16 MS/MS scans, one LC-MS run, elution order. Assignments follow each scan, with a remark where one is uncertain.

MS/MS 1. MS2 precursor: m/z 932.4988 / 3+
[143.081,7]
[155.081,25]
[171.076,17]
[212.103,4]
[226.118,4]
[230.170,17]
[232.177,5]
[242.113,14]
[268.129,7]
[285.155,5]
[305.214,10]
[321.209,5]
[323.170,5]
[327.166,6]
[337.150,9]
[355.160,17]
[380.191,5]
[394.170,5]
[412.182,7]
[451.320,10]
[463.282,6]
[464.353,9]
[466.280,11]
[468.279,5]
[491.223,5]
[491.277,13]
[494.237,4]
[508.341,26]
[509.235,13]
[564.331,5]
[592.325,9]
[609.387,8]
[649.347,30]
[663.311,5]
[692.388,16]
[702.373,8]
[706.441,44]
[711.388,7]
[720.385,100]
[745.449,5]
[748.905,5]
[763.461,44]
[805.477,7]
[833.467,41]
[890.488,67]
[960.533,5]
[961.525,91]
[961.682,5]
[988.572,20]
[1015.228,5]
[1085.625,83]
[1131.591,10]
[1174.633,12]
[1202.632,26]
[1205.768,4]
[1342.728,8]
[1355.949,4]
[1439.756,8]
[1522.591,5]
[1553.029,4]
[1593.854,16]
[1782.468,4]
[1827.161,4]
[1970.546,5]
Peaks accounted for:
y1 451.32
y2 508.34
y3 609.39
y4 706.44
y5 763.46
y7++ 466.28
y8 988.57
y9 1085.63
y12 1342.73
y14++ 748.91
y15 1593.85
b2 491.28
b3 592.33
b4 649.35
b5 720.39
b6 833.47
b7 890.49
b8 961.53
b10 1131.59
b11 1202.63
y5-H2O 745.45
y13-H2O++ 711.39
b5-H2O 702.37
a2 463.28
a3 564.33
a5 692.39
a6 805.48
a11 1174.63
int P(+15.99)G-CO 143.08
int PG 155.08
int P(+15.99)G 171.08
int GAP 226.12
int GAP(+15.99) 242.11
int GPP(+15.99) 268.13
int APGP 323.17
int AGPT 327.17
int PP(+15.99)GS 355.16
int PGPAG 380.19
int P(+15.99)GSPG 412.18
int PGPP(+15.99)GS 509.24
intact tag 305.21
Rank 1: (+304.21)-GETGALGAP(+15.99)GAPGPP(+15.99)GSPGPAGPTGK(+304.21)
Conf.: favoured

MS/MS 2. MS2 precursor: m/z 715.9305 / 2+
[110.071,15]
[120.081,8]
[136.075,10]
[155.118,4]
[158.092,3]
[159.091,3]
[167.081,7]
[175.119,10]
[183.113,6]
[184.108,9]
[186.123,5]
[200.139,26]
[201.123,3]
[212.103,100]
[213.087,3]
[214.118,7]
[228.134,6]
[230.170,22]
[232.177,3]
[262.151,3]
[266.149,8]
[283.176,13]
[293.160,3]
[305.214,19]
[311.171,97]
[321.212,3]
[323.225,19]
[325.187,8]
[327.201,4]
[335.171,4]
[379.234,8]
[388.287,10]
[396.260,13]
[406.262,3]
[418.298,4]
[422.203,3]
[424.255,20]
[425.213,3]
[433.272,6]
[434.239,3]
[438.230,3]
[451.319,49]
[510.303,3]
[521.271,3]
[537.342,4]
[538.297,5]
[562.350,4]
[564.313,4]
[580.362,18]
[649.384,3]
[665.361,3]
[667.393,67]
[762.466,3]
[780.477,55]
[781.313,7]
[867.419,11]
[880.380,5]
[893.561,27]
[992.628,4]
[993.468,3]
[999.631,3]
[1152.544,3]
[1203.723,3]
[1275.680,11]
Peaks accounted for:
y1 451.32
y2 580.36
y3 667.39
y4 780.48
y5 893.56
y6 992.63
y8 1203.72
b2 228.13
b3 325.19
b5 538.30
y2-H2O 562.35
y3-H2O 649.38
y4-H2O 762.47
b4-NH3 422.20
b5-NH3 521.27
a2 200.14
a5 510.30
int PNV 311.17
int NVI 327.20
int LPNV 424.26
int PNVII 537.34
intact tag 305.21
Rank 1: NLPNVIISEK(+304.21)
Conf.: secure
Mods: a TMTpro tag on K10 | Chemical formula: C58[13C]7H112N14[15N]2O19 | Calculated monoisotopic mass: 1429.8465 Da | Backbone bonds with an ion: 8 of 9 | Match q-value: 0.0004

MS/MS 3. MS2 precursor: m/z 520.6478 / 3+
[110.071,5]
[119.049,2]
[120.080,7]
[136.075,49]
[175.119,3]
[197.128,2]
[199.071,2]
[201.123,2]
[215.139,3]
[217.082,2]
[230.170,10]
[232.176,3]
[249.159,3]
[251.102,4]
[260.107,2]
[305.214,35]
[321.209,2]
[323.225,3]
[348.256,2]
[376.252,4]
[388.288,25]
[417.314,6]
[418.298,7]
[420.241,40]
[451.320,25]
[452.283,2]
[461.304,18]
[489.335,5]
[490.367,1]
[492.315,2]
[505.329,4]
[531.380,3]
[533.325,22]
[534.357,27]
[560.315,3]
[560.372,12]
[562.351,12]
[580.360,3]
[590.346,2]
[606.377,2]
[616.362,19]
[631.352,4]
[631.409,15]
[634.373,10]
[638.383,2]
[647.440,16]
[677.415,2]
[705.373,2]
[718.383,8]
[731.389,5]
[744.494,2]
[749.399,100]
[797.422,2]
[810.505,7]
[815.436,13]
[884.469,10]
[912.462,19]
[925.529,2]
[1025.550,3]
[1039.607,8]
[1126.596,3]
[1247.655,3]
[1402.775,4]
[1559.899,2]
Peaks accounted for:
y1 175.12
y5 560.32
y6 631.35
y7 718.38
y8 815.44
b1 376.25
b2 489.34
b3 560.37
b4 631.41
b5 744.49
y8-H2O 797.42
a1 348.26
intact tag 305.21
Rank 1: (+304.21)-ALAALPSAGSLQR at M+1
Conf.: probable
Mods: a TMTpro tag on the N-terminus | Chemical formula: C62[13C]7H120N18[15N]2O20 | Calculated monoisotopic mass: 1557.9163 Da | Backbone bonds with an ion: 9 of 12 | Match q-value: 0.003 | Protein: Protein scribble homolog (Scrib, Q80U72)

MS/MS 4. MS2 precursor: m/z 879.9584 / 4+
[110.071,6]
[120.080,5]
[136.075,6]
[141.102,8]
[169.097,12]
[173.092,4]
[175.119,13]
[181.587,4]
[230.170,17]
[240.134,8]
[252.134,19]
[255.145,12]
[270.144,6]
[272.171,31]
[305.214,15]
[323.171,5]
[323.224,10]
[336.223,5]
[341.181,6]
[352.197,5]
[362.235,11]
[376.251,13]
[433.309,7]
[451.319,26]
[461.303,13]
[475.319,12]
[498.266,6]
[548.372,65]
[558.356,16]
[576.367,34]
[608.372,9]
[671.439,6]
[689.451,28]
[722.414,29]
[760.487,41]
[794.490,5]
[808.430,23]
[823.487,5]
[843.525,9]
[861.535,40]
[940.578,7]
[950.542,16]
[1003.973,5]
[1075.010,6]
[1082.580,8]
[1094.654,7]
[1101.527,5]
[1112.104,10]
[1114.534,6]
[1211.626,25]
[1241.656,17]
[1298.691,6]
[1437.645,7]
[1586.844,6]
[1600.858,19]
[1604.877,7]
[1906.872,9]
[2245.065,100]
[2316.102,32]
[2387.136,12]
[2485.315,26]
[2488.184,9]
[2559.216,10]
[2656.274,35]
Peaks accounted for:
y1 175.12
y2 272.17
y4 498.27
y8 808.43
y19 1906.87
y23 2245.07
y24 2316.10
y25 2387.14
y26 2488.18
y27 2559.22
y28 2656.27
b1 376.25
b2 475.32
b3 576.37
b4 689.45
b5 760.49
b6 861.54
y2-NH3 255.15
b3-H2O 558.36
b4-H2O 671.44
b6-H2O 843.53
b7-H2O 940.58
a3 548.37
int PA-CO 141.10
int PA 169.10
int AT 173.09
int AAP 240.13
int ATP-H2O 252.13
int ATP 270.14
int ATPA 341.18
intact tag 305.21
Rank 1: (+304.21)-AVTIATPATAAPAAVSAATTTSAQEEPAAAPEPR with a sodium ion in place of a proton (+21.982 Da); the site is not settled
Conf.: uncertain

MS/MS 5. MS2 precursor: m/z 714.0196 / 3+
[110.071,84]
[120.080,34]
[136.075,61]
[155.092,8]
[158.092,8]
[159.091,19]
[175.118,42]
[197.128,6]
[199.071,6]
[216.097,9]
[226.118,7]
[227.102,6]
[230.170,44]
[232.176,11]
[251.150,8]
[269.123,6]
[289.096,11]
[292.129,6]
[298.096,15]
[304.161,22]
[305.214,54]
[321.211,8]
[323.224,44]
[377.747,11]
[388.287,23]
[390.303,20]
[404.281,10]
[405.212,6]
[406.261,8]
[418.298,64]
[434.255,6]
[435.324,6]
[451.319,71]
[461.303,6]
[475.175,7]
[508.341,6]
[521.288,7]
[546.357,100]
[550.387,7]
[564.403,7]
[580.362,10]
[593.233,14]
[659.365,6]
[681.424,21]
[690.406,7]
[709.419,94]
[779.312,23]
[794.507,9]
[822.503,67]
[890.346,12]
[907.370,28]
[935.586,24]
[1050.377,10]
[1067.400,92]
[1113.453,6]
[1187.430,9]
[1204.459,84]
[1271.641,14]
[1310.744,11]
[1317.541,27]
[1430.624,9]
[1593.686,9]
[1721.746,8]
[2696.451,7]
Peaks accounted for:
y1 175.12
y2 304.16
y4 593.23
y5 779.31
y6 907.37
y7 1067.40
y8 1204.46
y9 1317.54
y10 1430.62
y11 1593.69
y12 1721.75
b1 418.30
b2 546.36
b3 709.42
b4 822.50
b5 935.59
y1-NH3 158.09
y6-NH3 890.35
y7-NH3 1050.38
y8-NH3 1187.43
a1 390.30
a3 681.42
a4 794.51
int IH 251.15
int C(+57.02)Q 289.10
int QY 292.13
int HC(+57.02) 298.10
int QYL 405.21
int C(+57.02)QW 475.18
Imm-H 110.07
Imm-Y 136.08
Imm-W 159.09
intact tag 305.21
Rank 1: (+304.21)-IQYLIHC(+57.02)QWC(+57.02)EER at M+1
Conf.: secure
Mods: a TMTpro tag on the N-terminus, carbamidomethylation on C7 and carbamidomethylation on C10 | Chemical formula: C88[13C]7H144N24[15N]2O26S2 | Calculated monoisotopic mass: 2138.0362 Da | Backbone bonds with an ion: 11 of 12 | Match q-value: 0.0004 | Protein: tRNA (guanine(27)-N(2))-dimethyltransferase (Trmt1l, A2RSY6)

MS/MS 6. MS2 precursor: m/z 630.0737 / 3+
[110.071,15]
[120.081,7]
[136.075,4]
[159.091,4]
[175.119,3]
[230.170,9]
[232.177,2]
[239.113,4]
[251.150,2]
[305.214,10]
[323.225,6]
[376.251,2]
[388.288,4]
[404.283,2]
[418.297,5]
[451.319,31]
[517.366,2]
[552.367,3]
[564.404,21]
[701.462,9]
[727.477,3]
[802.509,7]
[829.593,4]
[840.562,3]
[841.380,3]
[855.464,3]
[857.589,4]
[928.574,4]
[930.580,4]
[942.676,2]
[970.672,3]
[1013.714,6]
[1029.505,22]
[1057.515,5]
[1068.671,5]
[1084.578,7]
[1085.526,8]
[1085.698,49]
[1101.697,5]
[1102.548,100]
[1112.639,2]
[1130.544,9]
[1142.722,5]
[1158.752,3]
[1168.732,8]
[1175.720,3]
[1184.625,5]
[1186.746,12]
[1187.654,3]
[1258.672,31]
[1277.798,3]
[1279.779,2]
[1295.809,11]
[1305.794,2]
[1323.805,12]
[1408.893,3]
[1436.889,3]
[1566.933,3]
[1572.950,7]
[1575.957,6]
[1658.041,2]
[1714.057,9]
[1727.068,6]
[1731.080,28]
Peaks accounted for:
y1 451.32
y2 564.40
y3 701.46
y4 802.51
b5 857.59
b6 970.67
b7 1085.70
b8 1186.75
b9 1323.81
b10 1436.89
y9-H2O 1295.81
y10-H2O 1408.89
b4-NH3 727.48
b5-NH3 840.56
b7-NH3 1068.67
b8-H2O 1168.73
b9-H2O 1305.79
a5 829.59
a6 942.68
a8 1158.75
Imm-H 110.07
intact tag 305.21
Rank 1: (+304.21)-RILGLLDTHLK(+304.21) at M+1
Conf.: secure
Mods: a TMTpro tag on the N-terminus and a TMTpro tag on K11 | Chemical formula: C74[13C]14H153N19[15N]4O21 | Calculated monoisotopic mass: 1886.1962 Da | Backbone bonds with an ion: 6 of 10 | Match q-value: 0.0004 | Protein: Elongation factor 1-gamma (Eef1g, Q9D8N0)

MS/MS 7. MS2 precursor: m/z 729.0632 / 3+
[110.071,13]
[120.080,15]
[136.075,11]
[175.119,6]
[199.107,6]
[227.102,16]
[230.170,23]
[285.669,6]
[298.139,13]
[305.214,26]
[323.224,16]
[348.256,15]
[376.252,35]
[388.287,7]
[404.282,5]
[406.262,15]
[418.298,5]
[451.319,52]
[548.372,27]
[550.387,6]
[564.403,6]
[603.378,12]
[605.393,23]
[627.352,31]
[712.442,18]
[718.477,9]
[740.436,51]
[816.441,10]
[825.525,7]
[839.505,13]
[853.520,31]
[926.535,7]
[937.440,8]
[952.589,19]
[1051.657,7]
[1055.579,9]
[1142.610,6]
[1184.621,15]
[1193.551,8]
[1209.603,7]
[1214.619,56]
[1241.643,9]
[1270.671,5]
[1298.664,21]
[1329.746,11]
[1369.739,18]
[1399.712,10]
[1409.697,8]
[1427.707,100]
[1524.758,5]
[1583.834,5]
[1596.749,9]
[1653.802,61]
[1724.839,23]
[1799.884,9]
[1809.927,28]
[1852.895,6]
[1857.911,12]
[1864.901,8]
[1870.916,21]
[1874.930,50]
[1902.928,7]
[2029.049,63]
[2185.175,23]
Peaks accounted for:
y1 451.32
y2 564.40
y7 1142.61
y8 1270.67
y9 1369.74
y11 1583.83
y13 1809.93
b1 376.25
b5 816.44
a1 348.26
p 2185.18
intact tag 305.21
Rank 1: (+304.21)-APEVDVQGPEWSLK(+304.21), carrying a sodium ion in place of a proton (+21.982 Da) at an undetermined site
Conf.: probable
Protein: AHNAK nucleoprotein (Ahnak, E9Q616)

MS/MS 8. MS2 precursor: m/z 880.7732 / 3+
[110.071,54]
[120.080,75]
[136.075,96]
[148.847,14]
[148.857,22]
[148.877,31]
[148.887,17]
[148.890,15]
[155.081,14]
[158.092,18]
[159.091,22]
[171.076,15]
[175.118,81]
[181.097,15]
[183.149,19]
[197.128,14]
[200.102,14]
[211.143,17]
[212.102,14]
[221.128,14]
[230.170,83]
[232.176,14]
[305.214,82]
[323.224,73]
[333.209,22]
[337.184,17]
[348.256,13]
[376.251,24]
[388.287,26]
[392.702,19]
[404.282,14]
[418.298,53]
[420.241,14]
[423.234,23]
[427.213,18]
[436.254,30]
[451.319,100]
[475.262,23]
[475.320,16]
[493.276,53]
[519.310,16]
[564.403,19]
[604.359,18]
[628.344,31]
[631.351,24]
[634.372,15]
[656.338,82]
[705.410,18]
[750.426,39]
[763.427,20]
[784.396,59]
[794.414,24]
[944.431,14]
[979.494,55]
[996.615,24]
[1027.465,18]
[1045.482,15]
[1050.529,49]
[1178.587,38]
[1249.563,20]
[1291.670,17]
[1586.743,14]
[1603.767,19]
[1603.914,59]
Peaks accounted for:
y1 175.12
y4 475.26
y6 631.35
y7 794.41
y9 979.49
y10 1050.53
y11 1178.59
y12 1291.67
b1 436.25
b2 493.28
b3 656.34
b4 784.40
b5 944.43
b6 1045.48
b8 1249.56
y1-NH3 158.09
b6-H2O 1027.47
a3 628.34
int QA 200.10
Imm-F 120.08
Imm-Y 136.08
intact tag 305.21
Rank 1: (+304.21)-MGYQC(+57.02)TFGVLQAGQYGVAQTR at M+1
Conf.: secure
Mods: a TMTpro tag on the N-terminus and carbamidomethylation on C5 | Chemical formula: C109[13C]7H180N30[15N]2O34S2 | Calculated monoisotopic mass: 2638.2957 Da | Backbone bonds with an ion: 15 of 20 | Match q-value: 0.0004 | Protein: DNA (cytosine-5)-methyltransferase 1 (Dnmt1, P13864)

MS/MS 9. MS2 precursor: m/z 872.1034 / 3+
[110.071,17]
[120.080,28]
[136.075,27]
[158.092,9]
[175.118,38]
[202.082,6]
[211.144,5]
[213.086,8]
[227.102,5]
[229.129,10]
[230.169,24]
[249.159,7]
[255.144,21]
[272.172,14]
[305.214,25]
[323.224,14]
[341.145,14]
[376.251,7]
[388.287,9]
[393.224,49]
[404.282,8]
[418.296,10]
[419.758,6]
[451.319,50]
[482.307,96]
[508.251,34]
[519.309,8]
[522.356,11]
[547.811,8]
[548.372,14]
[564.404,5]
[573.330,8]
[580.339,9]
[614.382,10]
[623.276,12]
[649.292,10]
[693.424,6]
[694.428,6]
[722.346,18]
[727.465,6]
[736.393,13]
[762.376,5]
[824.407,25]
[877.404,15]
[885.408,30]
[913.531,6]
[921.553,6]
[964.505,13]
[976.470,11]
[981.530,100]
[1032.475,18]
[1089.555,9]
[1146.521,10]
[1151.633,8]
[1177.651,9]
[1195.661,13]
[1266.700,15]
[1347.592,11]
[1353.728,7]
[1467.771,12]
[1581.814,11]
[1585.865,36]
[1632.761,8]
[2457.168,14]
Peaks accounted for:
y1 175.12
y3 393.22
y4 508.25
y5 623.28
y6 722.35
y7 885.41
y8 1032.48
y9 1146.52
y11 1347.59
y14 1632.76
b5 981.53
b6++ 547.81
b7 1195.66
b8 1266.70
b9 1353.73
b10 1467.77
b11 1581.81
y1-NH3 158.09
y2-NH3 229.13
b2-NH3 573.33
b3-NH3 736.39
b5-NH3 964.51
b7-H2O 1177.65
int SN 202.08
Imm-F 120.08
Imm-Y 136.08
intact tag 305.21
Rank 1: (+304.21)-REYLDLTASNNFYVDDFAR at M+1
Conf.: secure
Mods: a TMTpro tag on the N-terminus | Chemical formula: C111[13C]7H174N28[15N]2O37 | Calculated monoisotopic mass: 2612.2832 Da | Backbone bonds with an ion: 13 of 18 | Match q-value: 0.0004 | Protein: UDP-glucose:glycoprotein glucosyltransferase 1 (Uggt1, Q6P5E4)

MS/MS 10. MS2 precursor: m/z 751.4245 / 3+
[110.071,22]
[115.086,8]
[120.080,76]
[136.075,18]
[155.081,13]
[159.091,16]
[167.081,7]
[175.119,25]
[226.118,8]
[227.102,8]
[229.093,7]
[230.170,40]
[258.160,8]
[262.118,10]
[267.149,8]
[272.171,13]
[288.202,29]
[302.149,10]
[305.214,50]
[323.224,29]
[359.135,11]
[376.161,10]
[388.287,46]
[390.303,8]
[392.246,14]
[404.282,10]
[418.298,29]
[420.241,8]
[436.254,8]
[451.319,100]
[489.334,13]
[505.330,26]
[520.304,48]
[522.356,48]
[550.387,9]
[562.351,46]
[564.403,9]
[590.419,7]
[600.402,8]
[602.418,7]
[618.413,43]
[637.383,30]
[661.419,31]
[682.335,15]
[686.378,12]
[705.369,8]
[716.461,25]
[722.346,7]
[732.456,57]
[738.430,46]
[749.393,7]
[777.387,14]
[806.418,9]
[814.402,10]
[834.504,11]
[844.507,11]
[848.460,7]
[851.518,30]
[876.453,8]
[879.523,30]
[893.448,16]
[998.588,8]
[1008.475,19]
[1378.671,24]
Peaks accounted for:
y1 451.32
y2 522.36
y3 637.38
y4 738.43
y5 851.52
y6 998.59
b2 562.35
b3 661.42
b4 732.46
b5 879.52
y2-NH3 505.33
int NN 229.09
int FN 262.12
int FNN 376.16
Imm-F 120.08
intact tag 305.21
Rank 1: K(+304.21)EVAFFNNFLTDAK(+304.21)
Conf.: secure
Mods: a TMTpro tag on K1 and a TMTpro tag on K14 | Chemical formula: C93[13C]14H164N20[15N]4O28 | Calculated monoisotopic mass: 2251.2498 Da | Backbone bonds with an ion: 10 of 13 | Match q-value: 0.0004 | Protein: Serrate RNA effector molecule homolog (Srrt, Q99MR6)

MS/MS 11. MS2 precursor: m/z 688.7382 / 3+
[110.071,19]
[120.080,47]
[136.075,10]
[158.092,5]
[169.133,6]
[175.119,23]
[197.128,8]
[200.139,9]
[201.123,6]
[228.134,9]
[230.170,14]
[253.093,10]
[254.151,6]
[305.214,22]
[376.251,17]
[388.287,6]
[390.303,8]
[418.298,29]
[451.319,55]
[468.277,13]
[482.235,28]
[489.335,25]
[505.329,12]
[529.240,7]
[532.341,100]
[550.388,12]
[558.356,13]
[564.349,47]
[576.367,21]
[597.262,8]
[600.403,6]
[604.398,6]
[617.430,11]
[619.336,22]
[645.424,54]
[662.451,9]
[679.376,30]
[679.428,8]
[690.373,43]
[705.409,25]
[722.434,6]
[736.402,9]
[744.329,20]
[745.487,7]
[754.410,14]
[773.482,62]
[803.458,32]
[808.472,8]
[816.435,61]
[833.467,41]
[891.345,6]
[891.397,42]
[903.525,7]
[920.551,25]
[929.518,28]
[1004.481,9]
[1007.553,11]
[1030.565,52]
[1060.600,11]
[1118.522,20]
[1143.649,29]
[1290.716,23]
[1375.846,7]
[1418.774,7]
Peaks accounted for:
y1 175.12
y4 564.35
y5 679.38
y6 816.44
y7 929.52
y8 1030.57
y9 1143.65
y10 1290.72
y11 1418.77
b1 418.30
b2 532.34
b3 645.42
b4 773.48
b5 920.55
y1-NH3 158.09
b5-NH3 903.53
a1 390.30
a3 617.43
a4 745.49
int NL-CO 200.14
int NL 228.13
int HD 253.09
int LHDY 529.24
Imm-H 110.07
Imm-F 120.08
Imm-Y 136.08
intact tag 305.21
Rank 1: (+304.21)-LNLQFLTLHDYLLR at M+1
Conf.: secure
Mods: a TMTpro tag on the N-terminus | Chemical formula: C91[13C]7H156N22[15N]2O24 | Calculated monoisotopic mass: 2062.1900 Da | Backbone bonds with an ion: 11 of 13 | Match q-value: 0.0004 | Protein: RNA helicase aquarius (Aqr, Q8CFQ3)

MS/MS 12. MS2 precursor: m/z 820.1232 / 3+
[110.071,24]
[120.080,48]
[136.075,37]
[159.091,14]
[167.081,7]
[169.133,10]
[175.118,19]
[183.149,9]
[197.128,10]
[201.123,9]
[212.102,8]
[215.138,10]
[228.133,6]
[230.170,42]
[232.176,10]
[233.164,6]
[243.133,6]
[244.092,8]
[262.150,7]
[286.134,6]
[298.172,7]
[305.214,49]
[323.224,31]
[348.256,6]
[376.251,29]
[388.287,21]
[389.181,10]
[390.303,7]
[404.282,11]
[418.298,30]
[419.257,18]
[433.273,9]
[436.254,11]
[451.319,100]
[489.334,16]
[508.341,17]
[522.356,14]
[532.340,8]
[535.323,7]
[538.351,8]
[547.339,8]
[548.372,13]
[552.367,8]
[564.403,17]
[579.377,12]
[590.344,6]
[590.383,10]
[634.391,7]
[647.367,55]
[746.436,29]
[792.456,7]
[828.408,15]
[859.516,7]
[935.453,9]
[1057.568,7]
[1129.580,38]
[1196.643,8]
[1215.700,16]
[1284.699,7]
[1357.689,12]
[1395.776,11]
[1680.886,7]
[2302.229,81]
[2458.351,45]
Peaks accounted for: none made
Rank 1: no confident match

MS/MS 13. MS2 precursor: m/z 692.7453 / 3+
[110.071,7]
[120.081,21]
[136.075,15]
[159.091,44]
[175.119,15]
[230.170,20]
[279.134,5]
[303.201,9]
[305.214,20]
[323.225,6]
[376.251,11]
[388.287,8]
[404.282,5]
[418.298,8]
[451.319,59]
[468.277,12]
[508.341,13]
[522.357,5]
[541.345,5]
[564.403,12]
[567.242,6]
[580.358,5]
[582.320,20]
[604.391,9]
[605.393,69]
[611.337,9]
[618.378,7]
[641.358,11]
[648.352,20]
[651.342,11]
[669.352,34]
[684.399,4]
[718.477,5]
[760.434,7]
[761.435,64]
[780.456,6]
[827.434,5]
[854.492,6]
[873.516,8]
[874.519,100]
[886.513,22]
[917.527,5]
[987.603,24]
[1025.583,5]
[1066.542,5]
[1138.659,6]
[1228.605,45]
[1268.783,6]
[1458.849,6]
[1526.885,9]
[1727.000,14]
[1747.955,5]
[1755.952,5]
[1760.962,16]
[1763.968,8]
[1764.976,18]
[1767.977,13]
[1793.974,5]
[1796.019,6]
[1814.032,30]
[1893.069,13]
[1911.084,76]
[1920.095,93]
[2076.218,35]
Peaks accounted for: none made
Rank 1: unidentified

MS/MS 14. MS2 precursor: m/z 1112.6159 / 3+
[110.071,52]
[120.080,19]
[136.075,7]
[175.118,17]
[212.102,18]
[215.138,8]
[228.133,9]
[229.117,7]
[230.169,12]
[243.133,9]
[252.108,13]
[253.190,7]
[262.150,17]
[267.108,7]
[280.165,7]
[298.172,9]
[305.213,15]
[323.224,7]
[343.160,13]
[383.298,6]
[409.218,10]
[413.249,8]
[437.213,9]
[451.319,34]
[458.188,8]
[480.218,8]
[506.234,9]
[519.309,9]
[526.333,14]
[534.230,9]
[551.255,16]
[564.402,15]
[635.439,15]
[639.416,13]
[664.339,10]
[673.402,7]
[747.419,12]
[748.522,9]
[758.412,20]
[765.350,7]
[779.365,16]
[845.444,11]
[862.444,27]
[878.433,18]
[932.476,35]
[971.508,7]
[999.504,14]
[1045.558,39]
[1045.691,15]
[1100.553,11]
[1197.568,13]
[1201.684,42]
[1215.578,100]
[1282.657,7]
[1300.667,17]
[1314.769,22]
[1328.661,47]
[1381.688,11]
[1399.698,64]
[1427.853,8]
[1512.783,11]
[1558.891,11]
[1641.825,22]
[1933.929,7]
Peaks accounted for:
y1 451.32
y2 564.40
y3 635.44
y4 748.52
y7 1045.69
b2 519.31
b4 747.42
b5 862.44
b6 999.50
b7 1100.55
b8 1215.58
b9 1328.66
b10 1399.70
b11 1512.78
b12 1641.83
b14 1933.93
b8-H2O 1197.57
b10-H2O 1381.69
a6 971.51
a9 1300.67
int IE-CO 215.14
int DI 229.12
int IE 243.13
Imm-H 110.07
Imm-Y 136.08
intact tag 305.21
Rank 1: (+304.21)-VDIDDHTDLAIEYEVSAVPTVLAIK(+304.21) at M+1
Conf.: secure
Mods: a TMTpro tag on the N-terminus and a TMTpro tag on K25 | Chemical formula: C138[13C]14H246N30[15N]4O48 | Calculated monoisotopic mass: 3333.8205 Da | Backbone bonds with an ion: 16 of 24 | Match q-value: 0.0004 | Protein: Thioredoxin, mitochondrial (Txn2, P97493)

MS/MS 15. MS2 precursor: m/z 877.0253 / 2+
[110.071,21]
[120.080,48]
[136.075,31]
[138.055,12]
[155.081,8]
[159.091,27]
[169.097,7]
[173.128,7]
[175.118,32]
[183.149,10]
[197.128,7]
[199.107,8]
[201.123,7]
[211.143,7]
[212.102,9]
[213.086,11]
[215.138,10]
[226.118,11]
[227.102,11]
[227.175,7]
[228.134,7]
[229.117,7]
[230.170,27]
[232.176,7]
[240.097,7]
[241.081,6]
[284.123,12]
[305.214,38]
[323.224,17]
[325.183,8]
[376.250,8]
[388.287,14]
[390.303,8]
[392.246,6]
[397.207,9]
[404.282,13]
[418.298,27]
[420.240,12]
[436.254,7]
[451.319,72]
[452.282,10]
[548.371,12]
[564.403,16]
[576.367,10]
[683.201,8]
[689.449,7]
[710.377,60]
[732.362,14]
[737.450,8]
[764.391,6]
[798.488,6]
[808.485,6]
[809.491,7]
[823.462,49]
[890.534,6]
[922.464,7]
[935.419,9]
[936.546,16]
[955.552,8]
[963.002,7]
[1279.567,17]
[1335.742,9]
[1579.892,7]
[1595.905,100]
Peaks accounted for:
y1 175.12
b1 418.30
b4 737.45
b5 808.49
b6 955.55
a1 390.30
Imm-F 120.08
intact tag 305.21
b5 13C 809.49
Rank 1: (+304.21)-LTAFAFPGELLLR at M+1
Conf.: favoured

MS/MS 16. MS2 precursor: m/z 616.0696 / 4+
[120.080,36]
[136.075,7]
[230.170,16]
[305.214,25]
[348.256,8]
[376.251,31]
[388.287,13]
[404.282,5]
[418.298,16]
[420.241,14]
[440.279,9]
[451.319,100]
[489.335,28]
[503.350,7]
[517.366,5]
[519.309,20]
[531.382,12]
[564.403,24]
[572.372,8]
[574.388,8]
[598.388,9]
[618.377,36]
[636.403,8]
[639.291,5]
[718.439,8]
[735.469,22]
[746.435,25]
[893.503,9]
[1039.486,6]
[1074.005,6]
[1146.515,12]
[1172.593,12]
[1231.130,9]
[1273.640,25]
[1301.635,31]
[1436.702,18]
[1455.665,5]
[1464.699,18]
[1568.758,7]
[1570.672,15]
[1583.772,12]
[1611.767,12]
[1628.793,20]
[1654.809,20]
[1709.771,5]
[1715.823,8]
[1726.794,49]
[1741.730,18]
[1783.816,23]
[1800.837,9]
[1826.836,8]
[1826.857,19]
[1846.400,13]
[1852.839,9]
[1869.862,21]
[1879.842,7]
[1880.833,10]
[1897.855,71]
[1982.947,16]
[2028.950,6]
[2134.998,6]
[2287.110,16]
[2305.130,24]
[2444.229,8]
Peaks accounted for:
y1 451.32
y2 564.40
y4 735.47
y9 1455.67
y10 1568.76
y11 1715.82
b1 376.25
b2 489.34
b3 618.38
b4 746.44
b5 893.50
b8 1301.64
b9 1464.70
b10 1611.77
b11 1726.79
b12 1783.82
b13 1897.86
y4-NH3 718.44
y12-NH3 1826.86
b11-NH3 1709.77
b13-H2O 1879.84
b13-NH3 1880.83
a1 348.26
a8 1273.64
a9 1436.70
a10 1583.77
a13 1869.86
p++ 1231.13
Imm-F 120.08
Imm-Y 136.08
intact tag 305.21
Rank 1: (+304.21)-ALEQFLQEYFDGNLK(+304.21), carrying a calcium ion in place of two protons (+37.947 Da) at an undetermined site
Conf.: probable
Protein: Protein disulfide-isomerase A3 (Pdia3, P27773)

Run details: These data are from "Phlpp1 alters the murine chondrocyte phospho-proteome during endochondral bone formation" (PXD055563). Sample organism: Mus musculus. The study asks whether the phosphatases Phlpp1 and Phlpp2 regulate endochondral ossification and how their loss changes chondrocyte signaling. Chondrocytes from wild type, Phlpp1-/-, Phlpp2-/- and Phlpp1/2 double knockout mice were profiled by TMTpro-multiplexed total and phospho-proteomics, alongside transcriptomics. The sample: material: chondrocytes; extract: total protein (unenriched); fraction: 01. Proteins were cut into peptides with trypsin. Instrument | Orbitrap Fusion Lumos.